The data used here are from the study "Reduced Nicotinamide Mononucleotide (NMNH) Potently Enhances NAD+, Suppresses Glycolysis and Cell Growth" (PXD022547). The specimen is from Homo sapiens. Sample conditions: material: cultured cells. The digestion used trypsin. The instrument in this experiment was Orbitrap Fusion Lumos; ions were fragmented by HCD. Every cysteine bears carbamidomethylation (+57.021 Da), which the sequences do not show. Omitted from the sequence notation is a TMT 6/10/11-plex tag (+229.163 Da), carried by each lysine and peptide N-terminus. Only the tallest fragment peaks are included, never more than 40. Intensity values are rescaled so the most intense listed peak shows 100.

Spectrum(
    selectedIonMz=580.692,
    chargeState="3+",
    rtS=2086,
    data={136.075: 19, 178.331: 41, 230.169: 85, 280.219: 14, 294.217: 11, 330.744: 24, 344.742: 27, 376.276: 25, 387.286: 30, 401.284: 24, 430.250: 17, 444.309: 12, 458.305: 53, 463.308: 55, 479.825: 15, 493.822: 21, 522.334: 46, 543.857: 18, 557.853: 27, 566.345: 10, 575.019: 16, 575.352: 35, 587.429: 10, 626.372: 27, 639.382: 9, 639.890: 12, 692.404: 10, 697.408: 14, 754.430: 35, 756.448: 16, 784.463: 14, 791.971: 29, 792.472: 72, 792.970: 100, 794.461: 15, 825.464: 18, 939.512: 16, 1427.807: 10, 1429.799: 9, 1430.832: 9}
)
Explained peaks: y1 376.276; y2 463.308; y3 626.372; y4 697.408; y5 754.430; y6 825.464; y7 939.512; b1 587.429; b1++ 294.217; b2++ 344.742; b3++ 401.284; b4++ 458.305; b5++ 493.822; b6++ 522.334; b7++ 557.853; b8++ 639.382; parent-NH3+++ 575.019; imm Y 136.075; whole tag 230.169
Assignment: KTLNAGAYSK
Est. probability: 99%
Formula: C70[13C]12H137N16[15N]3O21
Calculated mass: 1739.0550 Da
Explained intensity: 51%
Bond coverage: 9 of 9
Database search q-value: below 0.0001
Source protein: Palmitoyl-protein thioesterase 1 (PPT1, P50897)
Location: 165-174
Observed mass: 1739.054 Da
Order not shown by the fragments: none